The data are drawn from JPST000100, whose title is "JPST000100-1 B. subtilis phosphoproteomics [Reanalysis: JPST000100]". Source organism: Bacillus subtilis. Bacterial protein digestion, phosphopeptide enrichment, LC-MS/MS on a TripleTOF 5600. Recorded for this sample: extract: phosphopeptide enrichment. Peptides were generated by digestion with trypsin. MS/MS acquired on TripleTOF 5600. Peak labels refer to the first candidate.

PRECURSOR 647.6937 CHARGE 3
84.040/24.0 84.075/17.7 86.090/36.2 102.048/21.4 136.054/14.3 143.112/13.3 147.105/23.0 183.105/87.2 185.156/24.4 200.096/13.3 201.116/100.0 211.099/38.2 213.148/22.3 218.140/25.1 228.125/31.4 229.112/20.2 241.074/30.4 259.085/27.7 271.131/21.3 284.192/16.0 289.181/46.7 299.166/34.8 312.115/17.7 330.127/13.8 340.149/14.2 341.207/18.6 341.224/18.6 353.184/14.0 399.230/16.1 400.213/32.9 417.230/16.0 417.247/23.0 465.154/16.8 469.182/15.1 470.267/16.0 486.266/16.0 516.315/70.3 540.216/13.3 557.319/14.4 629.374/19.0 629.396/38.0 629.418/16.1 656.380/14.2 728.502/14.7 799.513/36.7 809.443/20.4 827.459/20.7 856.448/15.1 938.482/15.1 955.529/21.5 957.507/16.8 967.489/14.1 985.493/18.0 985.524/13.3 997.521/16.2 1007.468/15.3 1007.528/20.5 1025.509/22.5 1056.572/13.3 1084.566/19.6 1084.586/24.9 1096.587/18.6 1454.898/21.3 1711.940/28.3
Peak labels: y3 +AAK (289.181) | y4 +Q (417.247) | y5 +V (516.315) | y6 +I (629.396) | y8 +AV (799.513) | y14 (1454.898) | y4-NH3 (400.213) | b3-H2O (340.149) | b9-H2O (1025.509)
Sequence: EVEEALRESVAVIVQAAK
Assignment confidence: probable, 90%
Next best: none in contention
Modifications: none
Calculated monoisotopic mass: 1940.0579 Da
Precursor mass error: +0.7 ppm
Bond coverage: 6 of 17
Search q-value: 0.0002
Protein: Cell shape-determining protein Mbl (mbl, P39751)
Order not shown by the fragments: E1-E4, A5-V10, A11-V12, A16-K18